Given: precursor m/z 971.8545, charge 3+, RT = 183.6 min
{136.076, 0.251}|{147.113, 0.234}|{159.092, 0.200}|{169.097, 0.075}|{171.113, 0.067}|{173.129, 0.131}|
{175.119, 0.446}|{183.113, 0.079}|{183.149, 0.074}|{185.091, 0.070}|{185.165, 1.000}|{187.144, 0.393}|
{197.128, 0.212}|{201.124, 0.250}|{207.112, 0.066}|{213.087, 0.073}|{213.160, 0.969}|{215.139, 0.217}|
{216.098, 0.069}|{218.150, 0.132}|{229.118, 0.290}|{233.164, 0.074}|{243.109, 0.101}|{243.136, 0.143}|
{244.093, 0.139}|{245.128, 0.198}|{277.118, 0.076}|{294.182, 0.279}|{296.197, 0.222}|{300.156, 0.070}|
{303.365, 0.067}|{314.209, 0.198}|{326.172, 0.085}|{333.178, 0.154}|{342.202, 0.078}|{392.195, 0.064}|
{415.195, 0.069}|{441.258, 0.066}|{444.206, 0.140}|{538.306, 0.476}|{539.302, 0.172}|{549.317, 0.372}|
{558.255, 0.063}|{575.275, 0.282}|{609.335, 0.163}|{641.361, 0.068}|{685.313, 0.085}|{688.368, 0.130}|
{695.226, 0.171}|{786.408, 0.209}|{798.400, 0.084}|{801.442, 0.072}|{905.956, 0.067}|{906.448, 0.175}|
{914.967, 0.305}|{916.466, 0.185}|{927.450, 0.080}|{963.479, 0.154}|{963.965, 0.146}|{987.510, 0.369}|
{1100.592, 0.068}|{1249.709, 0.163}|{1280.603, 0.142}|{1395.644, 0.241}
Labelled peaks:
147.113: y1
218.150: y2
333.178: y3
575.275: y5
688.368: y6
801.442: y7
916.466: y8
987.510: y9
1100.592: y10
213.160: b2
201.124: y2-NH3
444.206: y4-NH3
558.255: y5-NH3
609.335: b5-H2O
185.165: a2
300.156: int. IAD
342.202: int. LVE
415.195: int. VEW
159.092: imm. W
Proposed sequence: VLVEWLKDPSQELEFIADILNQDAK (0.90)
Modifications: none | Matched intensity: 39% | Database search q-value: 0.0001 | Organism: Felis catus | Measured neutral mass: 2912.542 Da

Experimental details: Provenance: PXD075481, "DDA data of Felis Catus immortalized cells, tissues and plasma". The sample material stems from Felis catus. Digestion of the proteins employed trypsin. These are HCD spectra acquired on Q Exactive HF.